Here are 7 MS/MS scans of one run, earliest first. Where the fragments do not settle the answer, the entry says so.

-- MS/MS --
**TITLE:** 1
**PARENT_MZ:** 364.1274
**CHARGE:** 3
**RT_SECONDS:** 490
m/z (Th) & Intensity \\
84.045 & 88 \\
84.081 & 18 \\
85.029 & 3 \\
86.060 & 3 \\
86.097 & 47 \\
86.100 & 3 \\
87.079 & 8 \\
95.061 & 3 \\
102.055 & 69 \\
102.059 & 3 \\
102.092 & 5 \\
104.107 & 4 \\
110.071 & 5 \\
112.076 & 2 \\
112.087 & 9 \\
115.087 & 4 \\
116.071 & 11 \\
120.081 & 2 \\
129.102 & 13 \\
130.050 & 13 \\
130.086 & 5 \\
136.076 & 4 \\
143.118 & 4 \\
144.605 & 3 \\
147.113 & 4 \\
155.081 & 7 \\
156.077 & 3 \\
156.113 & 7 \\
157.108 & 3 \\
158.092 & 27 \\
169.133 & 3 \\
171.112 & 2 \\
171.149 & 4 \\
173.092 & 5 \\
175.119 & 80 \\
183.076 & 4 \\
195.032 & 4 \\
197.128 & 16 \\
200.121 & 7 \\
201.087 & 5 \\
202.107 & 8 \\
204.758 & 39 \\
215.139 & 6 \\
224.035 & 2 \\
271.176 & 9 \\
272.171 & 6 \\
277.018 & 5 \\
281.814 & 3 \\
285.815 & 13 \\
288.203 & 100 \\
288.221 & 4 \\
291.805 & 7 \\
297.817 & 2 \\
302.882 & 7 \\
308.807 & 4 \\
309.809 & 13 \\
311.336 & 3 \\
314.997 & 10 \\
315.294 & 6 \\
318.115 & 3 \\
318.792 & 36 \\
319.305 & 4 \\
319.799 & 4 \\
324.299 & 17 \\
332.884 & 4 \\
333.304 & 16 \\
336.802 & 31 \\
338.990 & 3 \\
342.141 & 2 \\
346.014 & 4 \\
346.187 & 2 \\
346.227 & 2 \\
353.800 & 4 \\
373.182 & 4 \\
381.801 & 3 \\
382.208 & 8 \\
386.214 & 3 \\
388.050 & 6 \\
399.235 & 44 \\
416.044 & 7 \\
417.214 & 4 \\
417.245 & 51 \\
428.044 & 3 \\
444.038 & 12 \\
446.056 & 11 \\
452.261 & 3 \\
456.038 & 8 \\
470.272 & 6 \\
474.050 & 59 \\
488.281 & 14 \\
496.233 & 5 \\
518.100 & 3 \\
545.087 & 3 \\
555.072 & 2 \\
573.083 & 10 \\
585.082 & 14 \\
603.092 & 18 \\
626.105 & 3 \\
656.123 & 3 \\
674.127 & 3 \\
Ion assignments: y1 +R (175.12), y2 +I (288.20), y2²⁺ (144.61), y3 +E (417.25), y4 +A (488.28), b4 (474.05), b5 +E (603.09), b6 +A (674.13), y1-H2O (157.11), y1-NH3 (158.09), y2-NH3 (271.18), y3-H2O (399.24), y3-H2O²⁺ (200.12), y4-H2O (470.27), b4-H2O (456.04), b5-H2O (585.08), b6-H2O (656.12), a4 (446.06), internal EA-CO (173.09), internal EA-H2O (183.08), internal EA (201.09), Imm-E-H2O (84.05), Imm-L/I (86.10), Imm-E (102.06), Imm-R-NH3 (112.09)
Peptide: M(ox)SGEEAEIR and an iron(III) ion in place of three protons (+52.911 Da), position not fixed by the fragments [highly likely]

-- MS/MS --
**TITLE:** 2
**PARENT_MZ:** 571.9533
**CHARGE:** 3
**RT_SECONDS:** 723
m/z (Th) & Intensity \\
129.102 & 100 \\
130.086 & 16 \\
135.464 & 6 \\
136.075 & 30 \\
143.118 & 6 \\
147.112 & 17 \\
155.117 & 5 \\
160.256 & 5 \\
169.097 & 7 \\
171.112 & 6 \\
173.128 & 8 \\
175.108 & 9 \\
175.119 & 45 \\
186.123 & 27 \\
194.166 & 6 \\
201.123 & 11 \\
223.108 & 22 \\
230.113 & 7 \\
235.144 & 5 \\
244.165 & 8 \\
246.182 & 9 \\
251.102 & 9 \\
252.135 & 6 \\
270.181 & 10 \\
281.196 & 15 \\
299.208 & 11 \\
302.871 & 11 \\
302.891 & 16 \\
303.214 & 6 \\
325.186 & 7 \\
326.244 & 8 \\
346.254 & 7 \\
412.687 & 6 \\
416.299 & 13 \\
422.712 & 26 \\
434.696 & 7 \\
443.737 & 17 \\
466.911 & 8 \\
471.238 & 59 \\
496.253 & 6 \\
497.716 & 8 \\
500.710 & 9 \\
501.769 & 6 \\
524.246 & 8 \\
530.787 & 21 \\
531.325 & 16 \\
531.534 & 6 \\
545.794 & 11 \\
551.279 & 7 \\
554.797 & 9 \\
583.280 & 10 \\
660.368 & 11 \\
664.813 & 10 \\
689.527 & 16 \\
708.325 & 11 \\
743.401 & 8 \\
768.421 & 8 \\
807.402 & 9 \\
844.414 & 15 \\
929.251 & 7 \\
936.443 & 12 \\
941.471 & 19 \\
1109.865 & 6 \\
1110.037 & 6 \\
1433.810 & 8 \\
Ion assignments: y1 +R (175.12), y2 +K (303.21), y3 +L (416.30), y4 +D (531.33), y5 +E (660.37), y6 +M(ox) (807.40), y7 +Q(deam) (936.44), y9²⁺ +TQ (583.28), y10²⁺ +Y (664.81), y11²⁺ +S (708.33), b2 +GK (186.12), b3 +L (299.21), y6-CH4SO (743.40), y8-NH3²⁺ (524.25), y9-CH4SO²⁺ (551.28), b2-NH3 (169.10), b3-H2O (281.20), Imm-Y (136.08)
Peptide: GKLSYTQQ(deam)M(ox)EDLKR [highly likely]; else GKLSYTQ(deam)QM(ox)EDLKR [less likely]
PTMs: deamidation on Q8 and oxidation on M9 | Theoretical neutral mass: 1712.8403 Da | Mass error: -1.3 ppm | Residues the ladder does not order: G1-K2, T6-Q7

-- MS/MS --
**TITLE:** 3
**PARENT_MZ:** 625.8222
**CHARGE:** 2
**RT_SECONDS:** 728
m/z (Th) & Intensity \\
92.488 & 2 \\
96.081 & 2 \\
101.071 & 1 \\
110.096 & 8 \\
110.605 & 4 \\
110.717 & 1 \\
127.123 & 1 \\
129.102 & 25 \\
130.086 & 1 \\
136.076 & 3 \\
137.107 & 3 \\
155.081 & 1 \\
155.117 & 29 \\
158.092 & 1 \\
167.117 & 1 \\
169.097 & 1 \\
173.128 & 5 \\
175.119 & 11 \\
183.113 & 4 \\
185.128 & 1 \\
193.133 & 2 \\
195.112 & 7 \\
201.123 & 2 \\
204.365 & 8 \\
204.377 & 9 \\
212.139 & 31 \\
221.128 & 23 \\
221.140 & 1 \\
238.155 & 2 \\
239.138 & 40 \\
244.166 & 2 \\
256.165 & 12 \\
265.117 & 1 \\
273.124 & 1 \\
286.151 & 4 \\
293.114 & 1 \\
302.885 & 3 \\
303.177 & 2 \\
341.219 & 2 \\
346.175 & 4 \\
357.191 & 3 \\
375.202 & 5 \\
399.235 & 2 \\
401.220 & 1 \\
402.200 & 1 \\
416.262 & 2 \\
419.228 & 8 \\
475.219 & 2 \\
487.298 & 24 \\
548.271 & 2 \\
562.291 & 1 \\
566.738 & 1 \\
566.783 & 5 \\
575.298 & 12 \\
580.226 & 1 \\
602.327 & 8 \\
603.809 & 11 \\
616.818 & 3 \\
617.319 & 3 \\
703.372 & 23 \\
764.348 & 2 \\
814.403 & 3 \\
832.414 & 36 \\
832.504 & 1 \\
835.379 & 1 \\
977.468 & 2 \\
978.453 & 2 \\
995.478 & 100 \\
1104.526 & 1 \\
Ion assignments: y1 +R (175.12), y2 +Q (303.18), y3 +I (416.26), y4 +A (487.30), y5 +D (602.33), y6 +T (703.37), y7 +E (832.41), y8 +Y (995.48), y9²⁺ +K (562.29), b2 +(+26)-TK (256.17), b3 +Y (419.23), b4 +E (548.27), b6 +TD (764.35), b7 +A (835.38), y1-NH3 (158.09), y2-NH3 (286.15), y3-NH3 (399.24), y7-H2O (814.40), y8-H2O (977.47), y8-NH3 (978.45), b2-H2O (238.16), b2-NH3 (239.14), b3-H2O (401.22), b3-NH3 (402.20), p-H2O²⁺ (616.82), internal AI (185.13), internal YE-CO (265.12), internal YE (293.11), Imm-Q (101.07), Imm-Y (136.08), p-H2O²⁺ isotope (617.32)
Peptide: (+26)-TKYETDAIQR [highly likely]
PTMs: an acetaldehyde adduct on the N-terminus | Theoretical neutral mass: 1249.6303 Da | Mass error: -0.3 ppm | Residues the ladder does not order: none

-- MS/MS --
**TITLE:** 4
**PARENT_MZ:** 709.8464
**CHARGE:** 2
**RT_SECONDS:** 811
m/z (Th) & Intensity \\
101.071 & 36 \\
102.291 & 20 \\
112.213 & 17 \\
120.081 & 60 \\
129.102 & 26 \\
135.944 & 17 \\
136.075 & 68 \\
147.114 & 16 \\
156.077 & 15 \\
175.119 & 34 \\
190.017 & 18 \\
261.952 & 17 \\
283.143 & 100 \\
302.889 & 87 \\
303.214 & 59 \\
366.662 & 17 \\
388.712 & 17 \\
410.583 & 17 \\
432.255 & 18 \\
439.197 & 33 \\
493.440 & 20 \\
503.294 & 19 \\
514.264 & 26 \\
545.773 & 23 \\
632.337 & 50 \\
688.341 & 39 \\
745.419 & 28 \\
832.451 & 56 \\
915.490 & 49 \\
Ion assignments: y1 +R (175.12), y2 +K (303.21), y3 +E (432.26), y4 +A (503.29), y5 +E (632.34), y6 +L (745.42), y7 +S (832.45), b3 +YFQ (439.20), y8-CH4SO (915.49), a2 (283.14), Imm-Q (101.07), Imm-F (120.08), Imm-Y (136.08)
Peptide: YFQM(ox)SLEAEKR selected as M+1 [almost certain]
PTMs: oxidation on M4 | Theoretical neutral mass: 1416.6708 Da | Residues the ladder does not order: Y1-Q3

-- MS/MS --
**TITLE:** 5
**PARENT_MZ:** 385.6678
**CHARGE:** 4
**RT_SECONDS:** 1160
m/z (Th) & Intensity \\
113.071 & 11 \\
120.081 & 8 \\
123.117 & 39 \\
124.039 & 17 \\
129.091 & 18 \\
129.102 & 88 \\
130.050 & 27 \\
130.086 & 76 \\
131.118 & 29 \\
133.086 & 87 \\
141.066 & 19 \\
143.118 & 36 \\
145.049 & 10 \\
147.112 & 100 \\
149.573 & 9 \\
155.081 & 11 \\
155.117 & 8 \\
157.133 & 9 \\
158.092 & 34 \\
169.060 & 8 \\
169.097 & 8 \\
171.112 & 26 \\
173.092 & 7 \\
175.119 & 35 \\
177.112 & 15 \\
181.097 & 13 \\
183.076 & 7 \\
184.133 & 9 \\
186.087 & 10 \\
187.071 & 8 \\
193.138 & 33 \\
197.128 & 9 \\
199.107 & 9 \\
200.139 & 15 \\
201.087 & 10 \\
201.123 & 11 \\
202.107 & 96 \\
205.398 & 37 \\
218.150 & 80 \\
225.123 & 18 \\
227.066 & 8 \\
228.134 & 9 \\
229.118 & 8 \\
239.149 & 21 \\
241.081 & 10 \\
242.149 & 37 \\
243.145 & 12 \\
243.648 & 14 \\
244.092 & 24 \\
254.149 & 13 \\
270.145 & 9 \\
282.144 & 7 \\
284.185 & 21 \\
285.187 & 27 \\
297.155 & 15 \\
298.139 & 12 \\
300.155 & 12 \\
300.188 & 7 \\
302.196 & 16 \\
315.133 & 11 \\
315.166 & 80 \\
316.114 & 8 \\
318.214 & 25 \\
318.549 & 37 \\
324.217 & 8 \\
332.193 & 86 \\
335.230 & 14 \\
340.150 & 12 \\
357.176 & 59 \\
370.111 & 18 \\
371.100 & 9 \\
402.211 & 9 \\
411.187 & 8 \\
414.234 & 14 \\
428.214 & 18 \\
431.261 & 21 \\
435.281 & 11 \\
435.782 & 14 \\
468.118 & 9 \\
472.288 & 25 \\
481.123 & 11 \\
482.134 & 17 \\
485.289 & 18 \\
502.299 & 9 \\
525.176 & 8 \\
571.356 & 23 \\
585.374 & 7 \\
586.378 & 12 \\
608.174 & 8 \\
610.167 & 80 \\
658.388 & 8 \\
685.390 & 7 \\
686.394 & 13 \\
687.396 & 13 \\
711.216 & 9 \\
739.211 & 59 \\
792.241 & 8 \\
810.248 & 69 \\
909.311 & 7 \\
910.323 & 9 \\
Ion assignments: y1 +K (147.11), y2 +A (218.15), y3 +N (332.19), y4 +V (431.26), y5 +A (502.30), b2 +LQ (242.15), b3 +D (357.18), b4 +A (428.21), b5 +E(fe) (610.17), b6 +E (739.21), b7 +A (810.25), b8 +V (909.31), y1-H2O (129.10), y1-NH3 (130.09), y2-H2O (200.14), y2-NH3 (201.12), y3-NH3 (315.17), y4-NH3 (414.23), b2-NH3 (225.12), b3-NH3 (340.15), b4-NH3 (411.19), b7-H2O (792.24), a6 (711.22), internal EAV-H2O (282.14), internal EAV (300.16)
Peptide: LQDAEEAVEAVNAK with an iron(III) ion in place of three protons (+52.911 Da); the site is not settled [highly likely]

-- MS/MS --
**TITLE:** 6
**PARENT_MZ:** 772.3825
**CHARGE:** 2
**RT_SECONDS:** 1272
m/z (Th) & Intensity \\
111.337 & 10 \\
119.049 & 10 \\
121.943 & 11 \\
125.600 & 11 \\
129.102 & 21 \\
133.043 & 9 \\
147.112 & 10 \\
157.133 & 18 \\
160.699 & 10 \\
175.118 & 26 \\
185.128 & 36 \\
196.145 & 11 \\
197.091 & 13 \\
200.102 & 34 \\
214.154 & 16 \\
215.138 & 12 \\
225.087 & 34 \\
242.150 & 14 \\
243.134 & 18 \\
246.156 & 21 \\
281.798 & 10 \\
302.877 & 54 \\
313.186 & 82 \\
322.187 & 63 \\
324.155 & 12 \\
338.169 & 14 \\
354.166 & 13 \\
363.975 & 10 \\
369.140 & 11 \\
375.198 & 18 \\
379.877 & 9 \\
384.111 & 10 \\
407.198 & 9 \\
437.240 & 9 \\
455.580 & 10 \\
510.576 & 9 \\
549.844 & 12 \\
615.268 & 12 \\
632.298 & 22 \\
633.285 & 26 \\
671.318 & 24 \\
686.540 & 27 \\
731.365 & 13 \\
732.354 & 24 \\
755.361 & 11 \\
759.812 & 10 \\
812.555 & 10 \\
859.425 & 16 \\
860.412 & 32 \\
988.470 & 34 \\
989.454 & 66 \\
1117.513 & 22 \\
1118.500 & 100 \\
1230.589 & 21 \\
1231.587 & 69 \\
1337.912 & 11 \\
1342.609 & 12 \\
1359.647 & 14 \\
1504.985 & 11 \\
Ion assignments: y1 +R (175.12), y2 +A (246.16), y3 +E (375.20), y5 +EQ(deam) (633.29), y6 +V (732.35), y7 +Q (860.41), y8 +E (989.45), y9 +E (1118.50), y10 +L (1231.59), y11 +Q (1359.65), b2 +IA (185.13), b3 +Q (313.19), y5-H2O (615.27), y11-NH3 (1342.61), y11-H2O²⁺ (671.32), a2 (157.13), internal AQ (200.10), internal QL-CO (214.15), internal LE-CO (215.14), internal QL (242.15), internal LE (243.13)
Peptide: IAQLEEQVEQ(deam)EAR [more likely than not]; else IAQLEEQ(deam)VEQEAR [less likely]

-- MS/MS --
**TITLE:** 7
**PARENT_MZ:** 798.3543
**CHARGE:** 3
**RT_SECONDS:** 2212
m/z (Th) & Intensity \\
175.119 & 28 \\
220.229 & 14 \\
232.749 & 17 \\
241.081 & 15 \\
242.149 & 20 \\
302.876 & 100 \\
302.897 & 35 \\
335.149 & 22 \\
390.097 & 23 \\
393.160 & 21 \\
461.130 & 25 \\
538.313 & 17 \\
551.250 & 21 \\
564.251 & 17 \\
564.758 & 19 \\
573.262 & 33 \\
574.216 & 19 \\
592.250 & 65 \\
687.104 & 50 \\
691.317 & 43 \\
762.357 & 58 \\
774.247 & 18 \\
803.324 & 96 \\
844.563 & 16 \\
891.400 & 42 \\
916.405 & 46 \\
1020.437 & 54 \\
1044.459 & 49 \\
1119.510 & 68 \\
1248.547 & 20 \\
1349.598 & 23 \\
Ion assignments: y1 +R (175.12), y2 +C(cam) (335.15), y4 +QE (592.25), y5 +V (691.32), y6 +A (762.36), y7 +E (891.40), y8 +E (1020.44), y9 +V (1119.51), y10 +E (1248.55), y11 +T (1349.60), b4 (461.13), b5 +L (574.22), b7 +TQ (803.32), b8 +L (916.41), b9 +Q (1044.46), y9-H2O²⁺ (551.25), internal QL (242.15)
Peptide: M(ox)E(-h2o)SDLTQLQTEVEEAVQEC(cam)R [less likely]; else M(ox)ESD(-h2o)LTQLQTEVEEAVQEC(cam)R [less likely]; else M(ox)ES(-h2o)DLTQLQTEVEEAVQEC(cam)R [less likely]; else M(ox)ESDLT(-h2o)QLQTEVEEAVQEC(cam)R [less likely]

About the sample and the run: Origin (species): Mus musculus. Sample details: treatment: IgG control pull-down. Enzyme: trypsin. Spectra from Q Exactive, fragmentation method HCD.